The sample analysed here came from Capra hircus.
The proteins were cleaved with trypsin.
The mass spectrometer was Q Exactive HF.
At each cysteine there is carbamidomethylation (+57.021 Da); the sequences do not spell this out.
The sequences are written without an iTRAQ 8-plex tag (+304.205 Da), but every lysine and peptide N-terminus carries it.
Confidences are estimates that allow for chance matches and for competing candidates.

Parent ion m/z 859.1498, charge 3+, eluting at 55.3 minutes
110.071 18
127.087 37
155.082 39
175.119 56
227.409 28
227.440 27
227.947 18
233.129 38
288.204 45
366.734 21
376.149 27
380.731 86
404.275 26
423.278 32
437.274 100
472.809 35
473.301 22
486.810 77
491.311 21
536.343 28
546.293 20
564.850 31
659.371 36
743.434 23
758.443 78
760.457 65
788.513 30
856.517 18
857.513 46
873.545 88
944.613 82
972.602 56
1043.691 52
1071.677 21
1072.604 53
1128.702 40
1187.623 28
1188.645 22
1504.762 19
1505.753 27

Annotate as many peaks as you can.
y1 = 175.119 | y2 = 288.204 | y4 = 546.293 | y5 = 659.371 | y6 = 758.443 | y7 = 857.513 | y9 = 1072.604 | y10 = 1187.623 | y13 = 1504.762 | b4 = 760.457 | b4++ = 380.731 | b5 = 873.545 | b5++ = 437.274 | b6 = 972.602 | b6++ = 486.810 | b7 = 1071.677 | b7++ = 536.343 | b8 = 1128.702 | b8++ = 564.850 | b4-NH3 = 743.434 | b5-NH3 = 856.517 | a6 = 944.613 | a7 = 1043.691 | internal-GP-CO = 127.087 | internal-GP = 155.082 | internal-PYD = 376.149 | y13 13C = 1505.753

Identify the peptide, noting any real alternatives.
RLGELVVGPYDNTVVLEELR (99%)

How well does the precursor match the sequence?
Theoretical m/z = 859.1514, thus error = -1.9 ppm.

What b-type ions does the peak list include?
b4, b5, b6, b7 and b8.